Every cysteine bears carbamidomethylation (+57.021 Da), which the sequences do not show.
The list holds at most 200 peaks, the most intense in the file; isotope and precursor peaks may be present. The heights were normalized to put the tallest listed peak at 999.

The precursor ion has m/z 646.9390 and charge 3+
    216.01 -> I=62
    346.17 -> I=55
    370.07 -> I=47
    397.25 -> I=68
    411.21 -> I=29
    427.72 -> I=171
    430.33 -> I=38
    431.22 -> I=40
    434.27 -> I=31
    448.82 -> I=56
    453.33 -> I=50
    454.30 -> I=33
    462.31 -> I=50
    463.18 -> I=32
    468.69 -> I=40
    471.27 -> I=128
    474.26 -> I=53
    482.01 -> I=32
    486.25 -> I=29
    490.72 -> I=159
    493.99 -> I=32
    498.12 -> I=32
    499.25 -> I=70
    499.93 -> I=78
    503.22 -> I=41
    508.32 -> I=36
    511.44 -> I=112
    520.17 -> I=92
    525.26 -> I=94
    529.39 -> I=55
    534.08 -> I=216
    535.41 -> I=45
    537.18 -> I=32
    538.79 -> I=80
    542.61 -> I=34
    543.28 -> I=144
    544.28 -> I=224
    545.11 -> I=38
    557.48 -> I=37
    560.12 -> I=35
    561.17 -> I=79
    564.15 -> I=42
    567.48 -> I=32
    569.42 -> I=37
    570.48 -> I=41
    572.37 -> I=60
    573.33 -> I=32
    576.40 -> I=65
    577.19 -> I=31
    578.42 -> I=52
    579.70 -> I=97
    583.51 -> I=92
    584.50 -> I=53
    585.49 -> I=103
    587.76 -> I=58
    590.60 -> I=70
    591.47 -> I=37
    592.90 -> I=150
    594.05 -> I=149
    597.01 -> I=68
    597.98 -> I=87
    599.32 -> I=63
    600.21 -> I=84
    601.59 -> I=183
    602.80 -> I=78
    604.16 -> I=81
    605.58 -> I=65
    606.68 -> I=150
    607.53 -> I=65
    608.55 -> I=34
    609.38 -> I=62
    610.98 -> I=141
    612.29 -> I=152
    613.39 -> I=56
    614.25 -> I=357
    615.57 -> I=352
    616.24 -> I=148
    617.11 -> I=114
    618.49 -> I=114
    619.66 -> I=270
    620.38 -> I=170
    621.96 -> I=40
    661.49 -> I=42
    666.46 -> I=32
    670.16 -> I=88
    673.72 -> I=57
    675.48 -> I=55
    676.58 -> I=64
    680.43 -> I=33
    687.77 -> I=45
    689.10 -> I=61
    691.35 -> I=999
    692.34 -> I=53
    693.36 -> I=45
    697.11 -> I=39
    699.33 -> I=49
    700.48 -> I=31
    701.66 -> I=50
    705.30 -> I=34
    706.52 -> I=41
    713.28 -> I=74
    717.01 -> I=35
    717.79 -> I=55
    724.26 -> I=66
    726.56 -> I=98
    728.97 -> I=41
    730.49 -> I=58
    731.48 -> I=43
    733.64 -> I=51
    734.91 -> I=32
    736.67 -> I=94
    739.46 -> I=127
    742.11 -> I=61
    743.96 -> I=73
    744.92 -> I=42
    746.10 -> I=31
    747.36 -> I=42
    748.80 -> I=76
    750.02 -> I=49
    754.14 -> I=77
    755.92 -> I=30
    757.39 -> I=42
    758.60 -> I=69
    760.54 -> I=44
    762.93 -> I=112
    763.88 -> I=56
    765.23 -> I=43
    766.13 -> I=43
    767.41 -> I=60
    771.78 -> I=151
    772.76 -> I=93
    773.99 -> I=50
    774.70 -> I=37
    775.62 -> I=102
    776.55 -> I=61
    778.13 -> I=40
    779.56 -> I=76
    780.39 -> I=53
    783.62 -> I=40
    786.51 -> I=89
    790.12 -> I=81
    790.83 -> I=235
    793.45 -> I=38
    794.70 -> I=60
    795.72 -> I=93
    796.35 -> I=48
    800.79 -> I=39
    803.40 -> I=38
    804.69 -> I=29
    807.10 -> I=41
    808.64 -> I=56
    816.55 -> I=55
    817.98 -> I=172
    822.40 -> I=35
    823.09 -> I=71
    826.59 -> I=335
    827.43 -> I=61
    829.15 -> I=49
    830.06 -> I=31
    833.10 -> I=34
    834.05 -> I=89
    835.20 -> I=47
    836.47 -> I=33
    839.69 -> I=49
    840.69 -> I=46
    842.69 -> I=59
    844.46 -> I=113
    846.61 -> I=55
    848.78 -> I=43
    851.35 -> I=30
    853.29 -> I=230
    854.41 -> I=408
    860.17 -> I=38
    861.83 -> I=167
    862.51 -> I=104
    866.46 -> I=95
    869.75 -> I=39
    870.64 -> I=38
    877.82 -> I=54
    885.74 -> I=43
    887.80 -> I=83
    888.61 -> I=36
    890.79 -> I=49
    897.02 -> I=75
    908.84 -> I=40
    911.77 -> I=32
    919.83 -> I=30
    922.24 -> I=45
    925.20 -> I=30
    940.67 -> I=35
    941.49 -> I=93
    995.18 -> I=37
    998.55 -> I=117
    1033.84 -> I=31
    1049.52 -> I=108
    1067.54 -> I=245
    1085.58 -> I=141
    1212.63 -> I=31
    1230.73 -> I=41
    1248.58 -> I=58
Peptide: NTATVLDSDGSYFM(ox)YSK with an aluminium ion in place of three protons (+23.958 Da); the site is not settled (fairly confident)
Measured neutral mass: 1937.795 Da
Matched peaks:
* 691.35 = y5
* 854.41 = y6
* 615.57 = b12-H2O^2
* 826.59 = y14^2 or b8
* 853.29 = b15^2 or y15-H2O^2
* 544.28 = y4
* 427.72 = y6^2
* 490.72 = b10-H2O^2 or y8-H2O^2
* 771.78 = b14^2
* 543.28 = b11^2
* 1085.58 = b11
* 471.27 = b9^2 or y7^2
* 739.46 = b7
* 998.55 = y8 or b10
* 844.46 = b15-H2O^2
* 762.93 = b14-H2O^2
* 862.51 = y15^2
* 941.49 = y7 or b9
* 670.16 = y11^2
* 397.25 = y3
* 1248.58 = b12
* 692.34 = y5 M+1
* 545.11 = y4 M+1

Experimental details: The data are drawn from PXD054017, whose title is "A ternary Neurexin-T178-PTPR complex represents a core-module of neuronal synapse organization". The study covers Mus musculus and Rattus norvegicus. Sample conditions: material: brain membrane fraction; genotype: HA-CBLN1 knock-in; treatment: affinity purification with anti-HA-CBLN1; method: Orbitrap Elite, CID top10. Proteins were subjected to digestion with trypsin. Fragments were measured at unit resolution, so match them within 0.5 m/z.